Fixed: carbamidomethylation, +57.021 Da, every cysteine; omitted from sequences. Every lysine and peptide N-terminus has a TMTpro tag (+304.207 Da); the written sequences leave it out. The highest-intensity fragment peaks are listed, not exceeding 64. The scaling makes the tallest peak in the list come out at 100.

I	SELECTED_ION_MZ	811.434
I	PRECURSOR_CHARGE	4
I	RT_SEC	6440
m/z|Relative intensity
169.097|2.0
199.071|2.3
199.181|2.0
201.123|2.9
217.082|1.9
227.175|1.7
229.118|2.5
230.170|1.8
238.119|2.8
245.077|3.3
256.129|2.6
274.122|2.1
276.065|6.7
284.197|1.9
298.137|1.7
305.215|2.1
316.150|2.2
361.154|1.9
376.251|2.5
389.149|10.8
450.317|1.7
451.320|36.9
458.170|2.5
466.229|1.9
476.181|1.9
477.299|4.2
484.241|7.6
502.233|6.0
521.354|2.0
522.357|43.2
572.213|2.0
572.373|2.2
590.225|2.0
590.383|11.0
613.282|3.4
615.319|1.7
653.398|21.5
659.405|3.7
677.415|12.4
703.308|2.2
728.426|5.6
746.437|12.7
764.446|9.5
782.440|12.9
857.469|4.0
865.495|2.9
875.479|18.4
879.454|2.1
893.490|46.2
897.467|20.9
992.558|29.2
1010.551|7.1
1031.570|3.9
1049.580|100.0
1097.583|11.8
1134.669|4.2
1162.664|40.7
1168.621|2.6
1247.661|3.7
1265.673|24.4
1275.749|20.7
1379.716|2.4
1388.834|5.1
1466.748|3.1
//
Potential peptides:
- ATLSSEVGIIICDISNPASLDEMAK	99%
Modified residues: only the fixed ones | Molecular formula: C127[13C]14H238N30[15N]4O47S2 | Theoretical neutral mass: 3241.7071 Da | Matched intensity: 95% | Cleavages seen: 22 of 24 | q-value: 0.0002 | Organism: Rattus norvegicus | Order not shown by the fragments: C12-I14
Labelled peaks:
ion	m/z
b8	1049.580
b6	893.490
y2	522.357
b9	1162.664
y1	451.320
b7	992.558
y9	1265.673
y3	653.398
y5	897.467
b10	1275.749
b6-18	875.479
y4	782.440
b5-18	746.437
b4	677.415
y7	1097.583
b3	590.383
ICD internal	389.149
b5	764.446
PASLD internal	484.241
y6	1010.551
CD internal	276.065
IICD internal	502.233
b11	1388.834
b2	477.299
a9	1134.669
b8-18	1031.570
b4-18	659.405
y9-18	1247.661
PASLDE internal	613.282
DE internal	245.077
y11	1466.748
LS internal	201.123
a6	865.495
PAS-18 internal	238.119
PAS internal	256.129
y8	1168.621
b1	376.251
EV internal	229.118
y10	1379.716
SE-18 internal	199.071
SEV internal	316.150
b3-18	572.373
y5-18	879.454
tag ion	305.215
IC internal	274.122
PA internal	169.097
II-28 internal	199.181
SE internal	217.082
CDIS internal	476.181
GII internal	284.197
II internal	227.175
SEV-18 internal	298.137

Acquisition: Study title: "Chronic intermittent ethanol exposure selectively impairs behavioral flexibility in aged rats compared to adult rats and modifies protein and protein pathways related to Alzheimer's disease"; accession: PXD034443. Source organism: Rattus norvegicus. The sample: material: hippocampus; time: young adult (8 weeks old at start); tmt mix: ethanol gavage and water gavage rats; fraction: 1. The digest was prepared with trypsin. Measured on Q Exactive HF.